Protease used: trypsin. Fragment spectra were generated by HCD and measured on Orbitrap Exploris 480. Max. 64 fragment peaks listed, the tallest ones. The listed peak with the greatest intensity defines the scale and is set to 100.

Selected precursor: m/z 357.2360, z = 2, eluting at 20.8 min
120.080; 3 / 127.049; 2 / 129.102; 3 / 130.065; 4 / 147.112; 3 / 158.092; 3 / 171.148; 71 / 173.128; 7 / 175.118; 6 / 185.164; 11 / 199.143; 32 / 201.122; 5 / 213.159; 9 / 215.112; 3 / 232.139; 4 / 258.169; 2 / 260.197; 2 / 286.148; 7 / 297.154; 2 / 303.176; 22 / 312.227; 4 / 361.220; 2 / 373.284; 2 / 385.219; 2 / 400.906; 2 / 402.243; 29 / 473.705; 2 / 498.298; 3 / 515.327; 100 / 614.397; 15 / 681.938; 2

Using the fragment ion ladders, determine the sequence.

The precursor is at m/z 357.2360, its charge is 2+, and its neutral mass is 712.457 Da.

Starting from water plus a proton (19.018), the y series reads from the C-terminus:
y1 175.118: +156.100 = R
y2 232.139: +57.021 = G
y3 303.176: +71.037 = A
y4 402.243: +99.067 = V
y5 515.327: +113.084 = L/I
y6 614.397: +99.070 = V
Step from the final y ion to the whole peptide (MH+): 99.07 = V

Starting from a proton (1.007), the b series reads from the N-terminus:
b2 199.143: +198.136 = tentatively V + V
b3 312.227: +113.084 = L/I

Result: VVLVAGR, 712.460 Da (calculated). Note that the steps do not separate L from I.

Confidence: confident
Fragment ions: 158.09 [y1-17] | 171.15 [a2] | 175.12 [y1] | 185.16 [internal-VL-28] | 199.14 [b2] | 213.16 [internal-VL] | 215.11 [y2-17] | 232.14 [y2] | 258.17 [y5^2] | 286.15 [y3-17] | 303.18 [y3] | 312.23 [b3] | 385.22 [y4-17] | 402.24 [y4] | 498.30 [y5-17] | 515.33 [y5] | 614.40 [y6]